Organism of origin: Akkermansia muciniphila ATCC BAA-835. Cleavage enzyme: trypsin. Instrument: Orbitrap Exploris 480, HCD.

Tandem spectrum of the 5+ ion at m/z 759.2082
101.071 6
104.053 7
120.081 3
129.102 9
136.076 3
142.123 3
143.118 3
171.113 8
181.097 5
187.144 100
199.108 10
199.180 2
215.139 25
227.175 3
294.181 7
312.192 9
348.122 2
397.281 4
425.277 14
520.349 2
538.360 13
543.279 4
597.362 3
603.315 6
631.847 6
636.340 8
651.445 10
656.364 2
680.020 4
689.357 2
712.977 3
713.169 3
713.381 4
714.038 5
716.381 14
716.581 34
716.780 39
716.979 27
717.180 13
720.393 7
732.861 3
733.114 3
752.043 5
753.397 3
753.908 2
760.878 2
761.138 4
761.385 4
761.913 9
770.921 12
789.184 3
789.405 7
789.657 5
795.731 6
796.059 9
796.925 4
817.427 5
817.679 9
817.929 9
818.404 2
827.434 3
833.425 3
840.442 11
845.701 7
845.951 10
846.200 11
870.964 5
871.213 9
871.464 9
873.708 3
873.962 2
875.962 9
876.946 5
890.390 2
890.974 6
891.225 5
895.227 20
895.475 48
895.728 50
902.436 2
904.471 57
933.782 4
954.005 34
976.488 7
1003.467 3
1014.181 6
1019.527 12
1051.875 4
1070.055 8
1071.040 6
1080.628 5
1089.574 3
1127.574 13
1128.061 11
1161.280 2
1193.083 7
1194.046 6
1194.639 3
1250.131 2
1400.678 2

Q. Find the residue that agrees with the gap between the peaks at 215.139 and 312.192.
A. The step is 97.053; proline (P) has residue mass 97.053 and matches it.

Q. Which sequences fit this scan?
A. TIPTLLIIKDGEIMDTMVGASSKDAIMQRLRPFM 98%

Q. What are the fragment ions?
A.
631.847: y10^2
689.357: y11^2 +D
796.925: y13^2 +SK
840.442: y14^2 +S
875.962: y15^2 +A
904.471: y16^2 +G
603.315: y16^3
954.005: y17^2 +V
636.340: y17^3
1019.527: y18^2 +M
680.020: y18^3
1070.055: y19^2 +T
1127.574: y20^2 +D
752.043: y20^3
1193.083: y21^2 +M
795.731: y21^3
833.425: y22^3 +I
933.782: y25^3 +DGE
976.488: y26^3 +K
1014.181: y27^3 +I
1051.875: y28^3 +I
1089.574: y29^3 +L
716.381: y32^5 +PTL
215.139: b2 +TI
312.192: b3 +P
895.475: y16-18^2
294.181: b3-18
187.144: a2
171.113: internal PT-28
181.097: internal PT-18
199.108: internal PT
199.180: internal LL-28
227.175: internal LL
348.122: internal MDT
425.277: internal IPTL
538.360: internal PTLLI
651.445: internal PTLLII
101.071: imm Q
104.053: imm M
120.081: imm F
716.581: y32^5 iso1
716.780: y32^5 iso2
716.979: y32^5 iso3
796.059: y21^3 iso1